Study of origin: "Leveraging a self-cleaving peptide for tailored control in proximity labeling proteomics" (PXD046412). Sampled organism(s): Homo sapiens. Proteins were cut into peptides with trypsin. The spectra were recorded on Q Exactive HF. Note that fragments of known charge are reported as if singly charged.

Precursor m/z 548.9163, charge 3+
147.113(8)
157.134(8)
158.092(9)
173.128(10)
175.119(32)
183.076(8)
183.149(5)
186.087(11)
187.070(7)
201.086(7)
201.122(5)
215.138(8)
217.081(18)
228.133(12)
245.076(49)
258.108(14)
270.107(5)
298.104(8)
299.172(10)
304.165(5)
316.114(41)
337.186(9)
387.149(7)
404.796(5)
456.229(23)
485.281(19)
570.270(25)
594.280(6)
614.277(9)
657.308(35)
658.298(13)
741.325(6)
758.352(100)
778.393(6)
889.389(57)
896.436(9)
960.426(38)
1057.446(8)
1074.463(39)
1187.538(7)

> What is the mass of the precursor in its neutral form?
1643.727 Da, obtained as 3 × (m/z − 1.00728).

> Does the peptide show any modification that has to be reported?
No, nothing to report.

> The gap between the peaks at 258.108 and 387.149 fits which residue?
Observed 129.041, residue mass 129.043, matched to glutamate (E).

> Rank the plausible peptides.
AADEALNAMTSNGSHR
Conf.: 99%
Other contenders: none found

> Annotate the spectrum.
y7 = 758.352 | y8 = 889.389 | int DE = 245.076 | int ADE = 316.114 | y10 = 1074.463 | y9 = 960.426 | y6 = 657.308 | y1 = 175.119 | y5 = 570.270 | y4 = 456.229 | int DE-CO = 217.081 | b3 = 258.108 | int LN = 228.133 | int NA = 186.087 | int ALN = 299.172 | y1-NH3 = 158.092 | int ADE-H2O = 298.104 | int EA-H2O = 183.076 | b11-H2O = 1057.446 | int EA = 201.086 | int AD = 187.070 | b4 = 387.149 | y11 = 1187.538 | y7-NH3 = 741.325 | y11++ = 594.280